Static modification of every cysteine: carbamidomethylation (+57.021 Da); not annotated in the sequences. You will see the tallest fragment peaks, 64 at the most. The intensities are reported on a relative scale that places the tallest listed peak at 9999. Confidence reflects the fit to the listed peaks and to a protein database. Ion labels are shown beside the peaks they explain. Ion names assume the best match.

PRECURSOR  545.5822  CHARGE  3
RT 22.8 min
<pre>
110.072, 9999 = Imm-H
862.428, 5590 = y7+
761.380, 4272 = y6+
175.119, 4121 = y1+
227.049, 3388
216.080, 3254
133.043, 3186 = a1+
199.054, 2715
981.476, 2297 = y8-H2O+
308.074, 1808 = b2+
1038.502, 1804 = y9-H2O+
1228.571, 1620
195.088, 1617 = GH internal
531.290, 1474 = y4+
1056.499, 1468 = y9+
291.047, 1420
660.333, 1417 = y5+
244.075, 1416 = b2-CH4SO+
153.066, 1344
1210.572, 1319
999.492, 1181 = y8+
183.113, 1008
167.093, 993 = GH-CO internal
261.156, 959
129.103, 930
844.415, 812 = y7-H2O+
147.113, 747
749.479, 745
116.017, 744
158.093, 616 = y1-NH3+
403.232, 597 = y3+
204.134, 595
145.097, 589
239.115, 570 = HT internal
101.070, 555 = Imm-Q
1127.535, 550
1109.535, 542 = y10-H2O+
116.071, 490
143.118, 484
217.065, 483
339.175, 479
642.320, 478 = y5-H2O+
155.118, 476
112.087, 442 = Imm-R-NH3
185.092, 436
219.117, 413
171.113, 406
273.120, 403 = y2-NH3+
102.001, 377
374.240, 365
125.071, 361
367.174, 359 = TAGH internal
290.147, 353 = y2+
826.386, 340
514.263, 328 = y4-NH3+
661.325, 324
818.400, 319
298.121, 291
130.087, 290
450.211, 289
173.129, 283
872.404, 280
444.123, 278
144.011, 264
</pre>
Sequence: CM[Oxidation]VTAGHTTEQLDR [0.99]
Modified residues: oxidation on M2
Monoisotopic mass: 1633.7188 Da
Backbone bonds with an ion: 10 of 13
Neutral mass: 1633.725 Da

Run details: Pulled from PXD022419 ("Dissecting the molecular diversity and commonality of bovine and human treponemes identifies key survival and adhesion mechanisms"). Sample details: material: cell pellet. Protein cleavage by trypsin. Source instrument: Q Exactive.